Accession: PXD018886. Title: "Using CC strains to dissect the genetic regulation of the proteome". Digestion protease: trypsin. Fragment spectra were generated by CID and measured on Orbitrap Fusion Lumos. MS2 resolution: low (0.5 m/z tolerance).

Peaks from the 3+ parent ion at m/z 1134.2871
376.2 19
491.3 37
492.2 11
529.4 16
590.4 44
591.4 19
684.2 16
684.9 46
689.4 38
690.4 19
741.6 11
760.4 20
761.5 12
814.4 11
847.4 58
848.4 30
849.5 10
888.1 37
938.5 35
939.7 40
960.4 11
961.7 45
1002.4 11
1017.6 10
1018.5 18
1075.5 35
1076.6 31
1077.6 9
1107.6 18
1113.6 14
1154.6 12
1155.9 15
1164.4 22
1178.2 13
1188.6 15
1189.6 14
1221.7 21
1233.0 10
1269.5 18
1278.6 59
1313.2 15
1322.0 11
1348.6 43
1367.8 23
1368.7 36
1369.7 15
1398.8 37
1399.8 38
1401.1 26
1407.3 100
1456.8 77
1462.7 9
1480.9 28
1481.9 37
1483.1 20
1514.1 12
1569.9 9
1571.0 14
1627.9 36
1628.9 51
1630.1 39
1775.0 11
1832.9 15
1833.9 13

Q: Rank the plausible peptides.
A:
1. (+229.16)-VEAPQALSENVLFGM(+15.99)GNPLLDISAVVDK(+229.16), firm, 99%

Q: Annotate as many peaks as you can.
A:
376.2: y1
491.3: y2
492.2: y2 iso1
529.4: b3
590.4: y3
591.4: y3 iso1
689.4: y4
690.4: y4 iso1
760.4: y5
761.5: y5 iso1
814.4: b13²⁺
847.4: y6
848.4: y6 iso1
938.5: b7
960.4: y7
1002.4: b17²⁺
1017.6: y17²⁺
1075.5: y8
1154.6: b9
1188.6: y9
1189.6: y9 iso1
1367.8: b11
1398.8: y11
1399.8: y11 iso1
1462.7: b12-H2O
1480.9: b12
1569.9: y13
1627.9: b13

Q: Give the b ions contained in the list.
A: b3, b7, b9, b11, b12, b13 and b17.